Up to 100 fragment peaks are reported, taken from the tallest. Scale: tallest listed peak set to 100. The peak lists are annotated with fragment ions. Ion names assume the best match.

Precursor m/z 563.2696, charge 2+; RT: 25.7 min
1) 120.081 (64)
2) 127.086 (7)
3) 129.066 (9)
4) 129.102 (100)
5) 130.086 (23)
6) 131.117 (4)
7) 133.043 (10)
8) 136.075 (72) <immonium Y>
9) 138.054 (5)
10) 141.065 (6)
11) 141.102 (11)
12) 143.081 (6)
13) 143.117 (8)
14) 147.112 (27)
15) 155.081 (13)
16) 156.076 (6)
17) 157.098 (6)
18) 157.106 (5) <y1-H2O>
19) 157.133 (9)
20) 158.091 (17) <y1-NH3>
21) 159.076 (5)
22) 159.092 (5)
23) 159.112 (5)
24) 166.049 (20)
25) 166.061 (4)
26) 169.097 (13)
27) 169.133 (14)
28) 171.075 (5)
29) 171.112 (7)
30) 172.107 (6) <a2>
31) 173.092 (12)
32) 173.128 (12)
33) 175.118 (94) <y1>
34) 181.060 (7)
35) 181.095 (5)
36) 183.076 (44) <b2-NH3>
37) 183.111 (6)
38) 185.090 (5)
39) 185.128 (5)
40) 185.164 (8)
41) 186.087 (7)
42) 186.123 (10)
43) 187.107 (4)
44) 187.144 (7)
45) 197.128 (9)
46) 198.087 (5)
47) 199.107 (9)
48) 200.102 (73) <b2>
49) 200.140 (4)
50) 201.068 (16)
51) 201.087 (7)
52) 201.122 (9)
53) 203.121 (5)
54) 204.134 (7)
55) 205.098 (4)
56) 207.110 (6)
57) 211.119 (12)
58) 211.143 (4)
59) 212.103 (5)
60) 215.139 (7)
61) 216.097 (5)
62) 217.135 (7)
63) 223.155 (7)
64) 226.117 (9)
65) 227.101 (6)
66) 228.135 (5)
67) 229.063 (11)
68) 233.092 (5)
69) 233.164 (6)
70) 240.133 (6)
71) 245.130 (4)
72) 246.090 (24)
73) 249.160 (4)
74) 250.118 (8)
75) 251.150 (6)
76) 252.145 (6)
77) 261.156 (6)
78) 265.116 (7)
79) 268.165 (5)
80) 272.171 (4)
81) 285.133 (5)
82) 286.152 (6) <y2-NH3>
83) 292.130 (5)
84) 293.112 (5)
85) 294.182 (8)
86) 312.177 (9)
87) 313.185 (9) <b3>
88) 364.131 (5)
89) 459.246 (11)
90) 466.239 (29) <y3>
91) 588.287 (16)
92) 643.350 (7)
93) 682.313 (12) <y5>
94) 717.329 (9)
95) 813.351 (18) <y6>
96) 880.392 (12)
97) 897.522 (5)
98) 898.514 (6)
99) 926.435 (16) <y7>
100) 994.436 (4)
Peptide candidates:
#1 AQIMTDYQR - very likely
Calculated monoisotopic mass: 1124.5284 Da | Precursor mass error: -3.4 ppm | Bonds covered: 5 of 8 | Protein: Small ribosomal subunit protein uS15 (rpsO, A0A5S4EMN8) | Precursor neutral mass: 1124.525 Da | Residues the ladder does not order: A1-Q2, T5-D6, Y7-Q8

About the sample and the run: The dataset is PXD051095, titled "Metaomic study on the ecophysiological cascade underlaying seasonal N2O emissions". Bead-beating in TEAB/NaDOC/B-PER, TCA precipitation, urea, DTT/IAA, trypsin digestion, HLB SPE; nanoLC C18 150-min gradient on Q Exactive Plus, DDA top10 HCD. Recorded for this sample: organism: wastewater treatment plant microbial community; extract: total protein, tryptic peptides. For digestion, trypsin was used. Instrument: Q Exactive Plus, HCD.